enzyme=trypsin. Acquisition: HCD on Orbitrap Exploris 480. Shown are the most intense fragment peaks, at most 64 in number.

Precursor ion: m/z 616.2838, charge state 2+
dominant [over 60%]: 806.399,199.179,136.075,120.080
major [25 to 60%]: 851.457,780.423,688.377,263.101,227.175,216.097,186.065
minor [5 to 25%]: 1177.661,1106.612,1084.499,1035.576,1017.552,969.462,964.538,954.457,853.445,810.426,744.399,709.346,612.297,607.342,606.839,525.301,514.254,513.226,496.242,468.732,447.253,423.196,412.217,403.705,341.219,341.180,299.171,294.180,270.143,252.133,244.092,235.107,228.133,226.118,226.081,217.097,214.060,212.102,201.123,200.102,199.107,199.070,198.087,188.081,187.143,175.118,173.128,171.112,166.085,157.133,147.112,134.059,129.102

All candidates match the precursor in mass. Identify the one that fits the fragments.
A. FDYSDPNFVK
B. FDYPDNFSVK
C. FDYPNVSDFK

C = FDYPNVSDFK. Match counts for b and y ions: 6 for A, 7 for B and 9 for C.

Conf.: very high
Peak annotations: F immonium 120.080 | y1-H2O 129.102 | Y immonium 136.075 | y1 147.112 | a2 235.107 | b2 263.101 | y2 294.180 | y7++ 403.705 | y4 496.242 | int(PNVSD) 513.226 | y6 709.346 | y7 806.399 | y8 969.462 | y9 1084.499